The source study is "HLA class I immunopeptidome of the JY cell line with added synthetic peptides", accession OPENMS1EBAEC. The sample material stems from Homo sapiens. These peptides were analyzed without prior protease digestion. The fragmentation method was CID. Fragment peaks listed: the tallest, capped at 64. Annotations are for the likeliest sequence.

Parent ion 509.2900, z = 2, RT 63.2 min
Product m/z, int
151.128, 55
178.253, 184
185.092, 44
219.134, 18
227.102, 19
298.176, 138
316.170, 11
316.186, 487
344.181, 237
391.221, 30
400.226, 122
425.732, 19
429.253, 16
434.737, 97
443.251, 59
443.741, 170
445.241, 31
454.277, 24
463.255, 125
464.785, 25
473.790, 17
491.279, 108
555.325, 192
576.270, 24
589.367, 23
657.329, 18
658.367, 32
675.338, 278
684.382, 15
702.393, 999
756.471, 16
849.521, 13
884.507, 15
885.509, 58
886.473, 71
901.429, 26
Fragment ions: b6 (702.393), y3 (316.186), b5 (555.325), b8 2+ (443.741), y3-H2O (298.176), y4 (463.255), b7 2+ (400.226), b8-H2O 2+ (434.737), b8 (886.473), b2 (185.092), y4-H2O (445.241), b7-H2O 2+ (391.221), b4 (454.277), y2 (219.134), b6-H2O (684.382)
What it could be:
1. SPRLTFPSL, probability 45%
2. SPRITFPSL, probability 45%
3. PSRTLFPSL, probability 5%